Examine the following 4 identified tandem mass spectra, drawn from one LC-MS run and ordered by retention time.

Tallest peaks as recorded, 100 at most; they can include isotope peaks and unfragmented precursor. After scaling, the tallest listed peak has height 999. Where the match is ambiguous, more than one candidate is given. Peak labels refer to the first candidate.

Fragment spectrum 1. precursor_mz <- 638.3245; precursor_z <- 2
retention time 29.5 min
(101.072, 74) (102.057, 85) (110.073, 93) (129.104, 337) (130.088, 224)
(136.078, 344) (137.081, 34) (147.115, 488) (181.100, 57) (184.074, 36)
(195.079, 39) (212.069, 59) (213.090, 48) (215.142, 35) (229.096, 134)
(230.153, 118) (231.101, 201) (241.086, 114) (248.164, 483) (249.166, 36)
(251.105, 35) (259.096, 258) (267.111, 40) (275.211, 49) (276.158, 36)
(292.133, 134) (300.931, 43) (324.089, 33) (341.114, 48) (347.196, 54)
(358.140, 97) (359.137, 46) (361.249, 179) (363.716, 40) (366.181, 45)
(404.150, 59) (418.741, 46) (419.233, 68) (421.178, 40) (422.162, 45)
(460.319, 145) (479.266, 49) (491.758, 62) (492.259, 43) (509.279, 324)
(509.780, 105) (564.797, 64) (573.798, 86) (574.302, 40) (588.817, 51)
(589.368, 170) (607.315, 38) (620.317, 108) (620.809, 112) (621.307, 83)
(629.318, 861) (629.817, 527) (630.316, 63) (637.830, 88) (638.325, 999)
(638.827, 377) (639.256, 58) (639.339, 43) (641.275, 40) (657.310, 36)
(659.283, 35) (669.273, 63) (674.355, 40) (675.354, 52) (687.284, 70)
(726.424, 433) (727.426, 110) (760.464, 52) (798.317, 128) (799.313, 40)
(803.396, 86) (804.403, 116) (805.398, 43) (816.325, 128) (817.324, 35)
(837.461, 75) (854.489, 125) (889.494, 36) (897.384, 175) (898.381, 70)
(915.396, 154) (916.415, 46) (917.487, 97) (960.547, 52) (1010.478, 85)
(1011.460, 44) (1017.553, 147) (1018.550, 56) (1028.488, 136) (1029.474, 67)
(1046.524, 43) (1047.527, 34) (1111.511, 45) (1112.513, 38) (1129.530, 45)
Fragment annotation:
ion	m/z
y1 +K	147.115
y2 +T	248.164
y3 +L	361.249
y4 +V	460.319
y5 +E	589.368
y6 +H	726.424
y6++	363.716
y7 +Q	854.489
y8 +Y	1017.553
y8++	509.279
y9++ +E	573.798
b2 +EE	259.096
b3 +Y	422.162
b5 +QH	687.284
b6 +E	816.325
b7 +V	915.396
b8 +L	1028.488
b9 +T	1129.530
y1-H2O	129.104
y1-NH3	130.088
y2-H2O	230.153
y7-NH3	837.461
y7-H2O++	418.741
y7-NH3++	419.233
y9-H2O++	564.797
b2-H2O	241.086
b3-H2O	404.150
b5-H2O	669.273
b6-H2O	798.317
b7-H2O	897.384
b8-H2O	1010.478
b8-NH3	1011.460
b9-H2O	1111.511
a1	102.057
a2	231.101
a5	659.283
prec-H2O++	629.318
prec++	638.325
int(LT)	215.142
int(HE)	267.111
int(YQ)	292.133
int(HEV)	366.181
int(EYQ)	421.178
int(HEVL)	479.266
Imm-Q	101.072
Imm-H	110.073
Imm-Y	136.078
Imm-Y 13C	137.081
y2 13C	249.166
y8++ 13C	509.780
y9++ 13C	574.302
prec-H2O++ 13C	629.817
prec-H2O++ 13C2	630.316
prec++ 13C	638.827
y6 13C	727.426
b6 13C	817.324
b7-H2O 13C	898.381
y8 13C	1018.550
b9-H2O 13C	1112.513
Suggested sequence: EEYQHEVLTK
Certainty: 0.99
Mods: none | Formula: C56H86N14O20 | Bond coverage: 9 of 9 | Protein's organism: Carnobacterium maltaromaticum | Order not shown by the fragments: none

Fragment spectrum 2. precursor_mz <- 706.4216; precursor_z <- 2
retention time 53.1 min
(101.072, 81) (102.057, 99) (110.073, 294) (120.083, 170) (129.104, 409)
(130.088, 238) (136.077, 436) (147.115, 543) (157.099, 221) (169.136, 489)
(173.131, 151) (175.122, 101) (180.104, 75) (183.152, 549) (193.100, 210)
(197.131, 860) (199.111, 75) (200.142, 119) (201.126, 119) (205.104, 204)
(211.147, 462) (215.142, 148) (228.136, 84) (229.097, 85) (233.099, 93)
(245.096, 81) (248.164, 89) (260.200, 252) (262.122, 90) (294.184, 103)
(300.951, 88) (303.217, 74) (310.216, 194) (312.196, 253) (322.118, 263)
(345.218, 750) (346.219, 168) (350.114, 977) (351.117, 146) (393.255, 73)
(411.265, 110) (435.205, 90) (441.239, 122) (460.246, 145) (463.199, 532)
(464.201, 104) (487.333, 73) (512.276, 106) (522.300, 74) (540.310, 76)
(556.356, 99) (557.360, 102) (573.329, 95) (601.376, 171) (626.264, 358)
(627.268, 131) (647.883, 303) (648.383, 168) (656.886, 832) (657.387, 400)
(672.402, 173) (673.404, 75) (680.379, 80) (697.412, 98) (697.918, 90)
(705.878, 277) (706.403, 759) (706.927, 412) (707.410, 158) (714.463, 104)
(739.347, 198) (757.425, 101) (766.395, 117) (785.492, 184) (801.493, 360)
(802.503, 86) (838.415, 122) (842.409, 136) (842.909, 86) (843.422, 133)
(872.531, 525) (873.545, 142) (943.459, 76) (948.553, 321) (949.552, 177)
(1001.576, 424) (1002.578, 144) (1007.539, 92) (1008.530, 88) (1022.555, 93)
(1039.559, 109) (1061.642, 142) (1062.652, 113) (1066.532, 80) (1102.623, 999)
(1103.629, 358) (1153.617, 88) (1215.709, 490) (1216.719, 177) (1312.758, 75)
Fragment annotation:
ion	m/z
y1 +K	147.115
y2 +I	260.200
y4 +NI	487.333
y5 +N	601.376
y6 +I	714.463
y7 +S	801.493
y8 +A	872.531
y9 +E	1001.576
y10 +T	1102.623
y11 +L	1215.709
y12 +P	1312.758
y12++	656.886
b2 +VP	197.131
b3 +L	310.216
b4 +T	411.265
b5 +E	540.310
b10	1039.559
y1-H2O	129.104
y1-NH3	130.088
y12-H2O++	647.883
b4-H2O	393.255
b5-H2O	522.300
a2	169.136
prec-H2O++	697.412
int(PLT-H2O)	294.184
int(PLT)	312.196
int(PLTE)	441.239
int(PLTEA)	512.276
Imm-E	102.057
y12-H2O++ 13C	648.383
y12++ 13C	657.387
prec-H2O++ 13C	697.918
y7 13C	802.503
y9 13C	1002.578
y10 13C	1103.629
y11 13C	1216.719
Suggested sequence: VPLTEASINNIIK
Certainty: 0.99
Mods: none | Formula: C63H110N16O20 | Bond coverage: 12 of 12 | Protein's organism: Carnobacterium maltaromaticum | Order not shown by the fragments: none

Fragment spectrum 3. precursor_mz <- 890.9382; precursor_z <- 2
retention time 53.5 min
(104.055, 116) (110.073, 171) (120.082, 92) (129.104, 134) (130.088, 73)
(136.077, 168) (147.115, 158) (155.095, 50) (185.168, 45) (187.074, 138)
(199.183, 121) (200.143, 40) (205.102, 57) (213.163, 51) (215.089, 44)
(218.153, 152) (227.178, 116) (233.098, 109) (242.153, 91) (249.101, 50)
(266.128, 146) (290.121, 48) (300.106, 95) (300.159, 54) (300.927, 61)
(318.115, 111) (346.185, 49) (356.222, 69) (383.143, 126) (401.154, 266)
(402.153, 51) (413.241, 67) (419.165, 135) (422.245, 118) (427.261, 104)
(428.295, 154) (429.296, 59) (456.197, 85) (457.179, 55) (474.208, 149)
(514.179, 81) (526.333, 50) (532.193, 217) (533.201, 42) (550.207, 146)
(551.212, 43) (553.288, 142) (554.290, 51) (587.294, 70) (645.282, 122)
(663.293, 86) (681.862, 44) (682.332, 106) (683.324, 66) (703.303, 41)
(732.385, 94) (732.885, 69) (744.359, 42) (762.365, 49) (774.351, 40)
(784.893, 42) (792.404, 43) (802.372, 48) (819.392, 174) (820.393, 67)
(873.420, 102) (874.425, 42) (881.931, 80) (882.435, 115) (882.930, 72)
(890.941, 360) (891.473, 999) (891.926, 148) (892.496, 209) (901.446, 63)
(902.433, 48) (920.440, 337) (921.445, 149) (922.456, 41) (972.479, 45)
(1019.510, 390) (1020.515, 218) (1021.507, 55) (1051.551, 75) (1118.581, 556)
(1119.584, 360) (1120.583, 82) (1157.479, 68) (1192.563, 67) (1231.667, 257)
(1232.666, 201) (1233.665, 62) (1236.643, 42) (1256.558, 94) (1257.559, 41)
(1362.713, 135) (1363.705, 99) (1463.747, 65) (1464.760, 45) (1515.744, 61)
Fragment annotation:
ion	m/z
y1 +K	147.115
y2 +A	218.153
y4 +GF	422.245
y5 +M	553.288
y6 +E	682.332
y7 +H	819.392
y8 +T	920.440
y9 +V	1019.510
y10 +V	1118.581
y11 +I	1231.667
y12 +M	1362.713
y12++	681.862
y13 +T	1463.747
y13++	732.385
b2 +EG	187.074
b3 +M	318.115
b4 +T	419.165
b5 +M	550.207
b6 +I	663.293
b7 +V	762.365
y1-H2O	129.104
y1-NH3	130.088
y2-H2O	200.143
y7-NH3	802.372
y8-H2O	902.433
b3-H2O	300.106
b4-H2O	401.154
b5-H2O	532.193
b6-H2O	645.282
b7-H2O	744.359
a3	290.121
prec-H2O++	881.931
prec++	890.941
int(IV-CO)	185.168
int(MT-CO)	205.102
int(IV)	213.163
int(MT-H2O)	215.089
int(MT)	233.098
int(TMI)	346.185
Imm-M	104.055
Imm-H	110.073
Imm-F	120.082
b4-H2O 13C	402.153
b5-H2O 13C	533.201
b5 13C	551.212
y5 13C	554.290
y13++ 13C	732.885
y7 13C	820.393
prec-H2O++ 13C	882.435
prec-H2O++ 13C2	882.930
y8 13C	921.445
y8 13C2	922.456
y9 13C	1020.515
y10 13C	1119.584
y10 13C2	1120.583
y11 13C	1232.666
y11 13C2	1233.665
y12 13C	1363.705
y13 13C	1464.760
Suggested sequence: EGMTMIVVTHEMGFAK
Certainty: 0.99
Mods: none | Formula: C77H125N19O23S3 | Bond coverage: 13 of 15 | Protein's organism: Carnobacterium maltaromaticum | Order not shown by the fragments: E1-G2, G13-F14

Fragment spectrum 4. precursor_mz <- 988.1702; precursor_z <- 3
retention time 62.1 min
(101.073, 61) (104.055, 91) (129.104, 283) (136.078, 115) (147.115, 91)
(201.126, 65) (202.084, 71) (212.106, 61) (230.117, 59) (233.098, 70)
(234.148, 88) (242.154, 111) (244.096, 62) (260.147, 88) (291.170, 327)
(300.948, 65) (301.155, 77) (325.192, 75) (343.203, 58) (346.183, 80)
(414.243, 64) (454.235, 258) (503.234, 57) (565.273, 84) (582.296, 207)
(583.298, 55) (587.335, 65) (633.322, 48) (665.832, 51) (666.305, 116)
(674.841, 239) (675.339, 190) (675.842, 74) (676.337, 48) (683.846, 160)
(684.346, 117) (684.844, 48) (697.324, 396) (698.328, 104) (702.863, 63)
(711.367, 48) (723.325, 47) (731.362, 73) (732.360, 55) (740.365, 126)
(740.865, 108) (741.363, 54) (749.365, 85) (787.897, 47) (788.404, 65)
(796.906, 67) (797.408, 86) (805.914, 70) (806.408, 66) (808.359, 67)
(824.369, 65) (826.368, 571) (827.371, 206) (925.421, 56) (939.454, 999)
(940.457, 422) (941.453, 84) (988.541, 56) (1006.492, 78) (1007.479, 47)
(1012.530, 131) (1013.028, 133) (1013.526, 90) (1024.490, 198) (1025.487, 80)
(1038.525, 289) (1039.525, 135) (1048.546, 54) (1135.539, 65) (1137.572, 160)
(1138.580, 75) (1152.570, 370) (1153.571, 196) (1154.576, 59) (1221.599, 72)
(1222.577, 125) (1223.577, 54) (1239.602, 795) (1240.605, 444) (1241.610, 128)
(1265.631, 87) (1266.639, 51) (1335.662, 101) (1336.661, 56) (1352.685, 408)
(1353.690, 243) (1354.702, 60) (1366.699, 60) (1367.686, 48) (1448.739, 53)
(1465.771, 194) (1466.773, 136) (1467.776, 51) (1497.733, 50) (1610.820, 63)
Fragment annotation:
ion	m/z
y1 +K	147.115
y2 +S	234.148
y3 +G	291.170
y4 +Y	454.235
y5 +Q	582.296
y6 +D	697.324
y7 +E	826.368
y8 +L	939.454
y9 +V	1038.525
y10 +N	1152.570
y11 +S	1239.602
y12 +L	1352.685
y13 +L	1465.771
b2 +MK	260.147
b4 +DQ	503.234
b5 +Y	666.305
b6 +G	723.325
b7 +T	824.369
b8 +T	925.421
b9 +V	1024.490
b10 +L	1137.572
b11 +Q	1265.631
b11++	633.322
b12++ +T	683.846
b13 +M	1497.733
b13++	749.365
b14 +L	1610.820
b14++	805.914
b18++	1012.530
y1-H2O	129.104
y5-NH3	565.273
y7-H2O	808.359
y10-NH3	1135.539
y11-H2O	1221.599
y11-NH3	1222.577
y12-NH3	1335.662
y13-NH3	1448.739
b12-H2O++	674.841
b13-H2O++	740.365
b14-H2O++	796.906
int(TV)	201.126
int(SN)	202.084
int(QT-H2O)	212.106
int(QT)	230.117
int(TM)	233.098
int(LQ)	242.154
int(DQ)	244.096
int(SNV)	301.155
int(LQT-H2O)	325.192
int(LQT)	343.203
int(TML)	346.183
int(LSNV)	414.243
Imm-Q	101.073
Imm-M	104.055
Imm-Y	136.078
y5 13C	583.298
b12-H2O++ 13C	675.339
b12-H2O++ 13C2	675.842
b12++ 13C	684.346
b12++ 13C2	684.844
y6 13C	698.328
b13-H2O++ 13C	740.865
b13-H2O++ 13C2	741.363
b14-H2O++ 13C	797.408
y7 13C	827.371
y8 13C	940.457
y8 13C2	941.453
b18++ 13C	1013.028
b18++ 13C2	1013.526
b9 13C	1025.487
y9 13C	1039.525
b10 13C	1138.580
y10 13C	1153.571
y10 13C2	1154.576
y11-NH3 13C	1223.577
y11 13C	1240.605
y11 13C2	1241.610
b11 13C	1266.639
y12-NH3 13C	1336.661
y12 13C	1353.690
y12 13C2	1354.702
y13 13C	1466.773
y13 13C2	1467.776
Suggested sequence: MKDQYGTTVLQTMLLSNVLEDQYGSK
Certainty: 0.99
Mods: none | Formula: C128H208N32O44S2 | Bond coverage: 23 of 25 | Protein's organism: Carnobacterium maltaromaticum | Order not shown by the fragments: M1-K2, D3-Q4

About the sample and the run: Sample details: material: bacterial cells; medium: meat simulation medium; time: exponential growth phase. Proteins were subjected to digestion with trypsin. Instrument: Q Exactive HF-X (fragmentation by HCD).